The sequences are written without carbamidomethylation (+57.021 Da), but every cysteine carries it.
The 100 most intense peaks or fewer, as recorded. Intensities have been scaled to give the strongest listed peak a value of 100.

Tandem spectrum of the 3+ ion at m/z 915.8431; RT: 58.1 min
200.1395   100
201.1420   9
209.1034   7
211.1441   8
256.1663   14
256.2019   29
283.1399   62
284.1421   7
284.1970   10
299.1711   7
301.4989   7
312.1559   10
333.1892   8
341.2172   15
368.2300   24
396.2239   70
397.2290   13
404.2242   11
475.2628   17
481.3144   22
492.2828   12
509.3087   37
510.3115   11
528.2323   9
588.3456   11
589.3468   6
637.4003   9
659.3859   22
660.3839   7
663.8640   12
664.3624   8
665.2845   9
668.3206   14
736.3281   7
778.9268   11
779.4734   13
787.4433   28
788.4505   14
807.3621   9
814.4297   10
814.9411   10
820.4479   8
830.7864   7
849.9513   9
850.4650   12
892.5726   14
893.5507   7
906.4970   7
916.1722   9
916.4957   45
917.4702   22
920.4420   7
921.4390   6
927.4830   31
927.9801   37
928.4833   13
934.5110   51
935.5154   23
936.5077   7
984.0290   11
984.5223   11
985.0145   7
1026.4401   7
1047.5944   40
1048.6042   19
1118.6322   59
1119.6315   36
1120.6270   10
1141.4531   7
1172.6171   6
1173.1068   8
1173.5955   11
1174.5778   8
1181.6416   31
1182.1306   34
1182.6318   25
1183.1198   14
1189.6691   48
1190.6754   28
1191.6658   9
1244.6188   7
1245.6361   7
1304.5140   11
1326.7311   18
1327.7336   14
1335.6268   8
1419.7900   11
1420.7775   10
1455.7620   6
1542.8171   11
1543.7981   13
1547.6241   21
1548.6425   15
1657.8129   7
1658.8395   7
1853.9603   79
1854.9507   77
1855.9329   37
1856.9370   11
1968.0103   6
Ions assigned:
ion	m/z
y(3)	333.1892
y(4)	404.2242
y(5)	475.2628
y(6)	588.3456
y(7)	659.3859
y(8)	787.4433
y(9)	934.5110
y(10)	1047.5944
y(11)	1118.6322
y(12)	1189.6691
y(13)	1326.7311
y(13)(2+)	663.8640
y(14)	1455.7620
y(15)	1542.8171
y(16)	1657.8129
y(18)	1853.9603
y(18)(2+)	927.4830
y(19)(2+)	984.0290
y(23)(2+)	1181.6416
y(24)(3+)	830.7864
b(3)	256.1663
b(5)	481.3144
b(8)	779.4734
b(9)	892.5726
b(14)	1419.7900
b(15)(2+)	778.9268
b(16)(2+)	814.4297
b(17)(2+)	849.9513
b(18)(2+)	906.4970
y(9)-NH3	917.4702
y(23)-H2O(2+)	1172.6171
internal-AK	200.1395
internal-HA	209.1034
internal-IP	211.1441
internal-PGQ	283.1399
internal-GQI	299.1711
internal-PVD	312.1559
internal-PGQI	396.2239
internal-PGQII	509.3087
internal-PVDSE	528.2323
internal-AK M+1	201.1420
internal-PGQ M+1	284.1421
internal-PGQI M+1	397.2290
internal-PGQII M+1	510.3115
y(6) M+1	589.3468
y(7) M+1	660.3839
y(13)(2+) M+1	664.3624
y(8) M+1	788.4505
y(18)(2+) M+1	927.9801
y(18)(2+) M+2	928.4833
y(9) M+1	935.5154
y(19)(2+) M+1	984.5223
y(10) M+1	1048.6042
y(11) M+1	1119.6315
y(11) M+2	1120.6270
y(12) M+1	1190.6754
y(13) M+1	1327.7336
y(18) M+1	1854.9507
Peptide candidates: {"ALAKPGQIIPVDSEHAALFQALAAGTR": "confident"}
Elemental formula: C123H201N35O36
Monoisotopic mass: 2744.4973 Da
Share of listed intensity explained: 71%
Bond coverage: 19 of 26
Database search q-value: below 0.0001
Protein match: 1-deoxy-D-xylulose 5-phosphate reductoisomerase (dxr, A0ABY6ICJ2)
Residues: 160-186
Organism: Streptomyces peucetius
Neutral mass: 2744.507 Da

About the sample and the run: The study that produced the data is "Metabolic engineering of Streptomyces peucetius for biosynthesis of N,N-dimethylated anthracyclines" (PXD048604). Taxon: Streptomyces peucetius subsp. caesius. The digestion used trypsin. Recorded with HCD fragmentation (instrument: Q Exactive HF).